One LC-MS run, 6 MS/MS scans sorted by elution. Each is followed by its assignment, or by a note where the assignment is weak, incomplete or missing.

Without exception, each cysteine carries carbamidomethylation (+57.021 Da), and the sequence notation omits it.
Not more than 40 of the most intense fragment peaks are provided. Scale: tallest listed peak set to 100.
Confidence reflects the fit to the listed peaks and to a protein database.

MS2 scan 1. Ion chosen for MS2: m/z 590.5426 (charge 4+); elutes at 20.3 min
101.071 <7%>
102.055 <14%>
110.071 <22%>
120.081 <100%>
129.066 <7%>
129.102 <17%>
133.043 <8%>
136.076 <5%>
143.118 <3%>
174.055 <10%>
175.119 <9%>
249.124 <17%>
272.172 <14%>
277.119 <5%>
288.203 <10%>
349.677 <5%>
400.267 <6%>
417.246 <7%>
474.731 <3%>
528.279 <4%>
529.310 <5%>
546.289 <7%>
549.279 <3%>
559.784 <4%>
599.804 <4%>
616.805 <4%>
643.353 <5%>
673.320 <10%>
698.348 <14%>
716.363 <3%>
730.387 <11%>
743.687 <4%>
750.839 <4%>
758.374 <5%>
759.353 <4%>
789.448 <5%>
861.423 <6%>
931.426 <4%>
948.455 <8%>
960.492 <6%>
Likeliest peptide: LGQYRNEVHTM(ox)LGQST(-h2o)EEIR
Confidence: 50%
Other possibilities: LGQYRNEVHTM(ox)LGQS(-h2o)TEEIR (35%); LGQYRNEVHTM(ox)LGQSTE(-h2o)EIR (5%)
Protein's organism: Mus musculus
Peak annotations under the best match:
m/z 101.071: imm(Q)
m/z 102.055: imm(E)
m/z 110.071: imm(H)
m/z 136.076: imm(Y)
m/z 143.118: a2
m/z 175.119: y1
m/z 288.203: y2
m/z 349.677: y6-H2O^2+
m/z 417.246: y3
m/z 528.279: y4-H2O
m/z 546.289: y4
m/z 549.279: b9^2+
m/z 599.804: b10^2+
m/z 673.320: b11^2+
m/z 698.348: y6-H2O
m/z 716.363: y6
m/z 758.374: b13^2+
m/z 861.423: b7
m/z 960.492: b8

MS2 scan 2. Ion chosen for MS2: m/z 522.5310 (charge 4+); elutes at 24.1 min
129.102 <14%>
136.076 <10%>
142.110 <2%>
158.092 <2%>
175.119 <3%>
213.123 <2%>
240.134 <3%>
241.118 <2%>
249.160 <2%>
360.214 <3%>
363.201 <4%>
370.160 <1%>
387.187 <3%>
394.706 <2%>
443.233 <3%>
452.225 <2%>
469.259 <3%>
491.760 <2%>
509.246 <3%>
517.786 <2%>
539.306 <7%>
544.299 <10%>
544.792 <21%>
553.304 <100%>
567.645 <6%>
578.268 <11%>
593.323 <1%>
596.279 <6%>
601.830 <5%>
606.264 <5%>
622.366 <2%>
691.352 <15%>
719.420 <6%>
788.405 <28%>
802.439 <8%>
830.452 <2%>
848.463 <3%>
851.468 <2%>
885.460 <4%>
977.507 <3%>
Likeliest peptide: KEEPPSLRPAPPPIS(-h2o)GGGYR
Confidence: 80%
Peak annotations:
m/z 136.076: imm(Y)
m/z 158.092: y1-NH3
m/z 175.119: y1
m/z 240.134: b2-H2O
m/z 241.118: b2-NH3
m/z 363.201: int. PAPP
m/z 370.160: b3-NH3
m/z 387.187: b3
m/z 394.706: y8^2+
m/z 443.233: y9^2+
m/z 452.225: y4
m/z 469.259: b8^2+
m/z 491.760: y10^2+
m/z 509.246: y5
m/z 517.786: b9^2+
m/z 544.299: b10-H2O^2+
m/z 544.792: b10-NH3^2+
m/z 553.304: b10^2+
m/z 567.645: y17^3+
m/z 578.268: y6
m/z 593.323: b11-NH3^2+
m/z 601.830: b11^2+
m/z 622.366: int. PSLRPA
m/z 691.352: y7
m/z 788.405: y8
m/z 802.439: y16^2+
m/z 885.460: y9

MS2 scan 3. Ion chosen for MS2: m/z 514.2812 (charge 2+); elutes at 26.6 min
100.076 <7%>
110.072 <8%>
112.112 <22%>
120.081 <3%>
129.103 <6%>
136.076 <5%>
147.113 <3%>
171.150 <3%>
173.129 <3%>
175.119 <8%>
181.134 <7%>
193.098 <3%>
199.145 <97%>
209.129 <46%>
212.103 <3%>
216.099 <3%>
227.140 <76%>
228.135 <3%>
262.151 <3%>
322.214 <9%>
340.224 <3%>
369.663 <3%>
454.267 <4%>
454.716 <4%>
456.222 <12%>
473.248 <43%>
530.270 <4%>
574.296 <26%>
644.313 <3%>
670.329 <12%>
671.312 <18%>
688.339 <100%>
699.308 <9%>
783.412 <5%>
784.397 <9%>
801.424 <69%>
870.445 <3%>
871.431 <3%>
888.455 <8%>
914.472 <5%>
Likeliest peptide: (+26)-LSINTPNSR
Confidence: 85%
Precursor error: +2.0 ppm
Protein's organism: Mus musculus
Peak annotations:
m/z 112.112: a1
m/z 175.119: y1
m/z 199.145: a2
m/z 209.129: b2-H2O
m/z 212.103: int. PN
m/z 216.099: int. NT
m/z 227.140: b2
m/z 228.135: int. IN
m/z 262.151: y2
m/z 322.214: b3-H2O
m/z 340.224: b3
m/z 454.267: b4
m/z 456.222: y4-NH3
m/z 473.248: y4
m/z 574.296: y5
m/z 670.329: y6-H2O
m/z 671.312: y6-NH3
m/z 688.339: y6
m/z 783.412: y7-H2O
m/z 784.397: y7-NH3
m/z 801.424: y7
m/z 870.445: y8-H2O
m/z 871.431: y8-NH3
m/z 888.455: y8

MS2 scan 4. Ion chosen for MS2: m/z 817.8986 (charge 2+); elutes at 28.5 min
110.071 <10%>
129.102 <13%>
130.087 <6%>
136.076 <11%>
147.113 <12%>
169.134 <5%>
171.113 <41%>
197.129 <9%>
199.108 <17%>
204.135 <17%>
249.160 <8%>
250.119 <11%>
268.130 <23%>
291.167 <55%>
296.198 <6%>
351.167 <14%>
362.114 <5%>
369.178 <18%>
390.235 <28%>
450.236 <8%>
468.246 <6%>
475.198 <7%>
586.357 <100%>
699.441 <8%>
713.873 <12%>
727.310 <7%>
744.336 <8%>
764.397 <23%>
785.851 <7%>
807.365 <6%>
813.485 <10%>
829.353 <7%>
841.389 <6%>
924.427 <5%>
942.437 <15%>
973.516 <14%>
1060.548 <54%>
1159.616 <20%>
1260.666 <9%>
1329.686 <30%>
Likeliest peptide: TP(ox)CTVSCNIPVVSGK
Confidence: 70%
Peak annotations:
m/z 129.102: y1-H2O
m/z 130.087: y1-NH3
m/z 147.113: y1
m/z 169.134: int. PV-CO
m/z 197.129: int. PV
m/z 204.135: y2
m/z 291.167: y3
m/z 296.198: int. PVV
m/z 362.114: int. SCN
m/z 390.235: y4
m/z 475.198: int. SCNI
m/z 586.357: y6
m/z 699.441: y7
m/z 813.485: y8
m/z 973.516: y9
m/z 1060.548: y10
m/z 1159.616: y11
m/z 1260.666: y12

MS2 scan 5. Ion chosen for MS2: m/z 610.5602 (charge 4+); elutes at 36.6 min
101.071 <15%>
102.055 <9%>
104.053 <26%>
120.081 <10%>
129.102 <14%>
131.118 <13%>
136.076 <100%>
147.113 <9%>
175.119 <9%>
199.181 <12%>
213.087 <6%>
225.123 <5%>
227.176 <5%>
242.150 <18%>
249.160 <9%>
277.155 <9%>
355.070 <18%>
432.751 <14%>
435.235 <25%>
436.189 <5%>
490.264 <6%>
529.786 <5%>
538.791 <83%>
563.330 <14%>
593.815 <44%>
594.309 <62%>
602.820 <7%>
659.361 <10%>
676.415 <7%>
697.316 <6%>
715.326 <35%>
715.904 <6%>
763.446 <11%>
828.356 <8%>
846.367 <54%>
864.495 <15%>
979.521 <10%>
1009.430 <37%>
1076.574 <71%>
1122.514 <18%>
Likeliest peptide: not identified

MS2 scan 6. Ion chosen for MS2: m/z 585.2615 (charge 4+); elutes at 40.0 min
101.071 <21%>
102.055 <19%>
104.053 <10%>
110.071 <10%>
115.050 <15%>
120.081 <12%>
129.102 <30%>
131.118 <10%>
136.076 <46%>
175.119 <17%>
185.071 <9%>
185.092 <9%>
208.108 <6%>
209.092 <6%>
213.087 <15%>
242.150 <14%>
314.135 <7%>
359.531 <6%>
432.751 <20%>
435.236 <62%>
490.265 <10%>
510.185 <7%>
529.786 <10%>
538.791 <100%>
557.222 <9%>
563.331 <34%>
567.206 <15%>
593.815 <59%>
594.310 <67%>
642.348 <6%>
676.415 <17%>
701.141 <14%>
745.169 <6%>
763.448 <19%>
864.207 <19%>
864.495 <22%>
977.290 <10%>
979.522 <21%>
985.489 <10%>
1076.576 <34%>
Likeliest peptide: GGETSEMYLIQPDTSIKPYR and an iron(III) ion in place of three protons (+52.911 Da), position not fixed by the fragments
Confidence: 90%
Protein's organism: Mus musculus
Peak annotations:
m/z 101.071: imm(Q)
m/z 102.055: imm(E)
m/z 104.053: imm(M)
m/z 115.050: b2
m/z 136.076: imm(Y)
m/z 175.119: y1
m/z 185.092: int. PD-CO
m/z 213.087: int. PD
m/z 242.150: int. IQ
m/z 314.135: int. PDT
m/z 359.531: y9^3+
m/z 432.751: y7^2+
m/z 435.236: y3
m/z 490.265: y8^2+
m/z 529.786: y9-H2O^2+
m/z 538.791: y9^2+
m/z 563.331: y4
m/z 593.815: y10-H2O^2+
m/z 594.310: y10-NH3^2+
m/z 642.348: int. PDTSIK
m/z 676.415: y5
m/z 745.169: b7
m/z 763.448: y6
m/z 864.495: y7
m/z 979.522: y8
m/z 1076.576: y9

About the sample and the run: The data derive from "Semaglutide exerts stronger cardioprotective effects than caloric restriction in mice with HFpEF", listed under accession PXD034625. Sample species: Mus musculus. The sample: material: blood plasma. Peptides were generated by digestion with trypsin. Fragmentation was carried out by HCD.